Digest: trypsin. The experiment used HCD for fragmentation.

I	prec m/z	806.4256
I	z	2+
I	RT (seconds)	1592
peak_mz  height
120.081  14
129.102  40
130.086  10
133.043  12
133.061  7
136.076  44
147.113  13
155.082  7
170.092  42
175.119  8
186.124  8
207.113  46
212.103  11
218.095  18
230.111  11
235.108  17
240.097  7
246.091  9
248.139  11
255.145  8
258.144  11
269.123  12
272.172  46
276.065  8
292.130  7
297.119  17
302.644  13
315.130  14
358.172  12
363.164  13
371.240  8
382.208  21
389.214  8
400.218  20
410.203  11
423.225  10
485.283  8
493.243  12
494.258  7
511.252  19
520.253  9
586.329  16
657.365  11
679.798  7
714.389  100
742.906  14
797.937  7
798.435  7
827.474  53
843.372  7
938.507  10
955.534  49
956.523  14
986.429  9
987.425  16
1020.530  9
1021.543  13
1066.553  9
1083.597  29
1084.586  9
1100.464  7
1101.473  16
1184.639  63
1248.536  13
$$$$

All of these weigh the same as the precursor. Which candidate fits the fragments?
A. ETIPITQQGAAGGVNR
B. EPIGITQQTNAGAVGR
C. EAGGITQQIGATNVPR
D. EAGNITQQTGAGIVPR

Pick C, EAGGITQQIGATNVPR.

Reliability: confident
Matched peaks: 175.119 (y1), 230.111 (a3), 240.097 (b3-18), 255.145 (y2-17), 272.172 (y2), 297.119 (b4-18), 315.130 (b4), 358.172 (internal TQQ), 371.240 (y3), 400.218 (internal GITQ), 410.203 (b5-18), 485.283 (y4), 511.252 (b6-18), 586.329 (y5), 657.365 (y6), 714.389 (y7), 827.474 (y8), 938.507 (y9-17), 955.534 (y9), 1083.597 (y10), 1184.639 (y11)
Probably co-isolated: AYQFNGSTC(cam)SAFEK/2 at m/z 805.35, with 147.113 (y1), 235.108 (b2), 363.164 (b3), 423.225 (y3), 494.258 (y4), 986.429 (y9), 1100.464 (y10)